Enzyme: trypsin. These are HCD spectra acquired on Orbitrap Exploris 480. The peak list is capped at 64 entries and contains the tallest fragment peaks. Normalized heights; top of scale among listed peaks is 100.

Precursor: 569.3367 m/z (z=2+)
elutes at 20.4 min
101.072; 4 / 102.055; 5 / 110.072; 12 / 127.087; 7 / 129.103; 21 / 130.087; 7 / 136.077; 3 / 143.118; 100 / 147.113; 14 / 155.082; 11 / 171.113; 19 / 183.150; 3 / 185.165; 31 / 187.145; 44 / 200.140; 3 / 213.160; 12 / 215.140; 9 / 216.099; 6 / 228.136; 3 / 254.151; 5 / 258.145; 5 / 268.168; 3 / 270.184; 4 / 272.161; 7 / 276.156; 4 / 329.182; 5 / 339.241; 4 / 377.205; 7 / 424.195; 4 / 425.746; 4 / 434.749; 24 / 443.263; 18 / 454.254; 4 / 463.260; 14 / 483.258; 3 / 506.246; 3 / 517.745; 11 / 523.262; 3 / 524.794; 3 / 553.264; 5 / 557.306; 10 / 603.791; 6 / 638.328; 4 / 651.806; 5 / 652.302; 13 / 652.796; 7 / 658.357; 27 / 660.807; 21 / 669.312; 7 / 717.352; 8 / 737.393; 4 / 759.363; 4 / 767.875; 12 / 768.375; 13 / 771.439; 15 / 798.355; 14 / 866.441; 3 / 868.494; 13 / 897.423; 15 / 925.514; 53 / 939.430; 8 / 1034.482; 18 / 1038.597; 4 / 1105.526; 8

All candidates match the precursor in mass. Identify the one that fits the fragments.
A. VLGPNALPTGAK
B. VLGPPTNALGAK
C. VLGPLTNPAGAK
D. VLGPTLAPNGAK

Choice C, VLGPLTNPAGAK.

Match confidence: confident, 99%
Peak annotations:
- y10, 925.514
- a2, 185.165
- y7, 658.357
- y9^2+, 434.749
- y1-H2O, 129.103
- y5, 443.263
- y8, 771.439
- y1, 147.113
- y10^2+, 463.260
- y9, 868.494
- b2, 213.160
- y6, 557.306
- y1-NH3, 130.087
- y3-NH3, 258.145
- y4-NH3, 329.182
- y10-H2O^2+, 454.254
- y9-H2O^2+, 425.746
- b3, 270.184
- y11, 1038.597
- int(LGP), 268.168
- y2-H2O, 200.140